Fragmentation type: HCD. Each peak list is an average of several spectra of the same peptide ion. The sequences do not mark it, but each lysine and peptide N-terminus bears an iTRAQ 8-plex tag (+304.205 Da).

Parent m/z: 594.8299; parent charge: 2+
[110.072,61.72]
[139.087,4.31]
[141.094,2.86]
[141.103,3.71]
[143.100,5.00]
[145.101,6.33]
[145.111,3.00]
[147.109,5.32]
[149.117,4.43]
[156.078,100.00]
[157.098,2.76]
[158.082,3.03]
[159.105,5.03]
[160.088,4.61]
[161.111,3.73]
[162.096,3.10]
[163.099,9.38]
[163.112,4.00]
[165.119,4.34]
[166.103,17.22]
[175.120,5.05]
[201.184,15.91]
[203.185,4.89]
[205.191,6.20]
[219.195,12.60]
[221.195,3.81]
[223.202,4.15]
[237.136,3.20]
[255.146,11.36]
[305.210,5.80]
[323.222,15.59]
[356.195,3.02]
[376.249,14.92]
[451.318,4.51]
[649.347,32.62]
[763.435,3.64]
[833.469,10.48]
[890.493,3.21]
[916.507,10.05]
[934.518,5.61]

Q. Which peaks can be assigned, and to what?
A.
y1 +H: 156.078
y2 +V: 255.146
y3 +T: 356.195
b1 +A: 376.249
b4 +TGD: 649.347
b6 +IA: 833.469
b7 +T: 934.518
y2-H2O: 237.136
b7-H2O: 916.507
immonium H: 110.072
whole tag: 305.210

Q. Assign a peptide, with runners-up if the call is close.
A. ATGDIATVH - almost certain, 99%

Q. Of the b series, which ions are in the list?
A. b1, b4, b6 and b7.

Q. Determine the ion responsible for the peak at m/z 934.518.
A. You are looking at b7 at m/z 934.518, which corresponds to the first 7 residues (ATGDIAT), charge 1+.

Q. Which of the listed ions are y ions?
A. y1, y2 and y3.